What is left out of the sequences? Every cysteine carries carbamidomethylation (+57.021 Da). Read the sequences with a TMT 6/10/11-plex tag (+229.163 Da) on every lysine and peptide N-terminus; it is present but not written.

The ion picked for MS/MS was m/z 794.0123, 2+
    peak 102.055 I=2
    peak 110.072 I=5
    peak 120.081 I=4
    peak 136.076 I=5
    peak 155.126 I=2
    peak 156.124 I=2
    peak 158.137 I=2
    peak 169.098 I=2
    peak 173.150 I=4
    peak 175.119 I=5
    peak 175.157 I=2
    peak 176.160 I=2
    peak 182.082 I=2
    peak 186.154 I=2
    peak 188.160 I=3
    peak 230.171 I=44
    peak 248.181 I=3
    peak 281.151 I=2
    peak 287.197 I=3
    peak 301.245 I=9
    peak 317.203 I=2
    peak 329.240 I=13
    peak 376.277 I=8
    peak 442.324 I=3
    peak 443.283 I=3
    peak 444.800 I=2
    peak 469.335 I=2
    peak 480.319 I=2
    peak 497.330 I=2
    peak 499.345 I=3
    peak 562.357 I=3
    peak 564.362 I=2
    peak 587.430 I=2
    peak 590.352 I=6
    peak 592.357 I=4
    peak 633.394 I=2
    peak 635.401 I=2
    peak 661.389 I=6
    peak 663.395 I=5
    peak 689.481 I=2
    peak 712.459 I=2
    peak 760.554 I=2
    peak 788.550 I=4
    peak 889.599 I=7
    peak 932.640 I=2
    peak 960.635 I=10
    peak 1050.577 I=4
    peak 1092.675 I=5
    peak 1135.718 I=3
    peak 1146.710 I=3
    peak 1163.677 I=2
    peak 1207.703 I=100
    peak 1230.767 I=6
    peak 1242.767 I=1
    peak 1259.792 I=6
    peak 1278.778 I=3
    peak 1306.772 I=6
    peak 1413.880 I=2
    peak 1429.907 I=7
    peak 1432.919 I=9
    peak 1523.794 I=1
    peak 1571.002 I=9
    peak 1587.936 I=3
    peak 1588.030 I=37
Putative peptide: VLGVNVMLRK
Assignment confidence: high
Monoisotopic mass: 1586.0107 Da
Precursor error: -0.4 ppm
Matched intensity: 20%
Bond coverage: 5 of 9
From protein: Cellular retinoic acid-binding protein 2 (CRABP2, P29373)
Protein's organism: Homo sapiens
Stretches of unproven order: V4-N5, V6-R9
Fragment annotation: [(230.171, "whole tag"), (301.245, "a1"), (329.240, "b1"), (376.277, "y1"), (442.324, "b2"), (499.345, "b3"), (712.459, "b5")]

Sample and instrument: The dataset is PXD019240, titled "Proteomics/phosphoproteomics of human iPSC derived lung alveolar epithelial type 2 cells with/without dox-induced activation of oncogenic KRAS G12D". organism=Homo sapiens. Experimental condition: strain: iPSC line with NKX2-1 GFP and SFTPC tdTomato reporters; material: iPSC-derived alveolar epithelial type 2 cells; genotype: doxycycline-inducible KRAS G12D in AAVS1; extract: whole proteome; tmt mix: doxycycline vs vehicle. Peptides were produced with trypsin as the protease. Instrument: Q Exactive HF-X. These are deconvoluted peaks, so an ion of higher charge, the precursor included, can appear at its 1+ m/z.